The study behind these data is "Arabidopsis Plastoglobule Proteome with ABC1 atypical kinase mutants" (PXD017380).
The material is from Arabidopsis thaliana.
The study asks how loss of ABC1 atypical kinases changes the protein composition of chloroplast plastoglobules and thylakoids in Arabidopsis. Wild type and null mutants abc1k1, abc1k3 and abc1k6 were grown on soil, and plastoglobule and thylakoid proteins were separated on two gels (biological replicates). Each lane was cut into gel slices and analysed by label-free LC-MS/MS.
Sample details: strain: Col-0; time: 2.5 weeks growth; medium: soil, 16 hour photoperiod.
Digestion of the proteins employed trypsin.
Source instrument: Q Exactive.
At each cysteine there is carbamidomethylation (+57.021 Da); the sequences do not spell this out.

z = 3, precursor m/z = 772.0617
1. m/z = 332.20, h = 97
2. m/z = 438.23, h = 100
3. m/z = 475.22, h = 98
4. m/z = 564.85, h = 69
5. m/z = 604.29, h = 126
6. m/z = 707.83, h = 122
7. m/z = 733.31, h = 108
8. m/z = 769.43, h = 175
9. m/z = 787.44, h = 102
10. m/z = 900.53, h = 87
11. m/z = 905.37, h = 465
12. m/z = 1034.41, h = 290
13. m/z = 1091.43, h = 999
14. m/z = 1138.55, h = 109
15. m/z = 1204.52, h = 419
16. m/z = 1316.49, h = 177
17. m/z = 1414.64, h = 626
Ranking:
#1 FAILSGPTIPIIGEGDEEANDR (confidence 0.90)
Modifications: none
Molecular formula: C101H160N26O36
Intensity explained: 86%
Measured neutral mass: 2313.163 Da
Fragment matches: y_10 at 1091.43, y_13 at 1414.64, y_8 at 905.37, y_11 at 1204.52, y_9 at 1034.41, b_8-H2O at 769.43, y_13 2+ at 707.83, y_6 at 733.31, b_8 at 787.44, y_4 at 475.22, b_3 at 332.20, b_9 at 900.53